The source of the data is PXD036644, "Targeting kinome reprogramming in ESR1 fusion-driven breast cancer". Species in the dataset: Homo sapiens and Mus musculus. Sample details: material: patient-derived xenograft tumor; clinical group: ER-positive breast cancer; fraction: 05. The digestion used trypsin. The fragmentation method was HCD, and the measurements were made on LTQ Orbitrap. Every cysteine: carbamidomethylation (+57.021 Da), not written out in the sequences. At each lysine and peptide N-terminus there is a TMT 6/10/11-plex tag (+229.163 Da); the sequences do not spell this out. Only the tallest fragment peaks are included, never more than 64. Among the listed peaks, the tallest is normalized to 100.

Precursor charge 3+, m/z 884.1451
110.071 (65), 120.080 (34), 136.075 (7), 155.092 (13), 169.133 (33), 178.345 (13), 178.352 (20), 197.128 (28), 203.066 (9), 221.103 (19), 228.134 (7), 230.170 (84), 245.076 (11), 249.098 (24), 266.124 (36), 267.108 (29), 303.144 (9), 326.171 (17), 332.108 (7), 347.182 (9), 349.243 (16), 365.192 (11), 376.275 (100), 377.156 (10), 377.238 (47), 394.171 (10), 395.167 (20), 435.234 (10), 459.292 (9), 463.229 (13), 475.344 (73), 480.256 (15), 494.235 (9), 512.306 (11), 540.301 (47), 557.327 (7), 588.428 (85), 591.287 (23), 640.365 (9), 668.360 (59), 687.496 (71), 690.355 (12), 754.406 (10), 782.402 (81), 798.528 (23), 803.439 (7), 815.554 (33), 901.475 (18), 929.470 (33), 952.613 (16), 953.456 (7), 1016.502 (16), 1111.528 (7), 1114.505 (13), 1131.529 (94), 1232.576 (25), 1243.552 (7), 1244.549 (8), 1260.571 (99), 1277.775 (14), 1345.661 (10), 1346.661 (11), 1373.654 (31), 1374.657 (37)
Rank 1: FYQNFSDEIPVEHQVLVK - 0.99
PTMs: only the fixed ones
Mass error: -2.8 ppm
Share of listed intensity explained: 91%
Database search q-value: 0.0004
Organism: Homo sapiens
Neutral mass: 2649.413 Da
Residues whose order the peaks leave open: P10-E12
Peak identities:
| m/z | ion |
|---|---|
| 376.275 | y1+ |
| 1260.571 | b8+ |
| 1131.529 | b7+ |
| 588.428 | y3+ |
| 230.170 | cleaved tag |
| 782.402 | b4+ |
| 475.344 | y2+ |
| 687.496 | y4+ |
| 110.071 | Imm-H |
| 668.360 | b3+ |
| 540.301 | b2+ |
| 377.238 | b1+ |
| 1374.657 | b9+ isotope |
| 266.124 | internal HQ |
| 120.080 | Imm-F |
| 169.133 | internal PV-CO |
| 815.554 | y5+ |
| 929.470 | b5+ |
| 1373.654 | b9+ |
| 267.108 | internal EH |
| 197.128 | internal PV |
| 1232.576 | a8+ |
| 249.098 | internal EH-H2O |
| 591.287 | internal PVEHQ |
| 798.528 | y5-NH3+ |
| 395.167 | internal EHQ |
| 901.475 | a5+ |
| 326.171 | internal PVE |
| 952.613 | y6+ |
| 1016.502 | b6+ |
| 349.243 | a1+ |
| 1277.775 | y9+ |
| 1114.505 | b7-NH3+ |
| 463.229 | internal PVEH |
| 690.355 | internal PVEHQV |
| 365.192 | internal HQV |
| 512.306 | a2+ |
| 245.076 | internal DE |
| 1346.661 | a9+ isotope |
| 377.156 | internal EHQ-H2O |
| 754.406 | a4+ |
| 1345.661 | a9+ |
| 640.365 | a3+ |
| 494.235 | internal VEHQ |
| 203.066 | internal SD |
| 1244.549 | b8-NH3+ isotope |
| 228.134 | internal QV |
| 136.075 | Imm-Y |
| 332.108 | internal SDE |
| 1243.552 | b8-NH3+ |